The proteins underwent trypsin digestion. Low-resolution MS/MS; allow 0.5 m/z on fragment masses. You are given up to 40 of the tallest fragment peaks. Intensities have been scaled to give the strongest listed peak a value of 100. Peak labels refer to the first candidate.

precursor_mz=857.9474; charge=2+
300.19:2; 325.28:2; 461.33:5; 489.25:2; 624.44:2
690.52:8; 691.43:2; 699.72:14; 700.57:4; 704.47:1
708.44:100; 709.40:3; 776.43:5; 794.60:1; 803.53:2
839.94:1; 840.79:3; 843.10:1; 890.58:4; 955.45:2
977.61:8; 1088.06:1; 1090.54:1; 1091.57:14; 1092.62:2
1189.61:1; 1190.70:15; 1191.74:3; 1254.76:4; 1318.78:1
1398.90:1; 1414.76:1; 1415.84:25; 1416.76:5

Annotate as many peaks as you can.
y3 +YIR(+10.01) at 461.33, y5 +ND at 690.52, y6 +I at 803.53, y7 +S at 890.58, y8 +S at 977.61, y9 +N at 1091.57, y10 +V at 1190.70, y12 +PQ at 1415.84, y12++ at 708.44, y13++ +K(+8.01) at 776.43, b5 at 624.44, b11 at 1254.76, y12-H2O++ at 699.72, y5 13C at 691.43, y9 13C at 1092.62, y10 13C at 1191.74, y12 13C at 1416.76

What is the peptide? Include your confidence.
YK(+8.01)PQVNSSINDYIR(+10.01)
Confidence: 0.99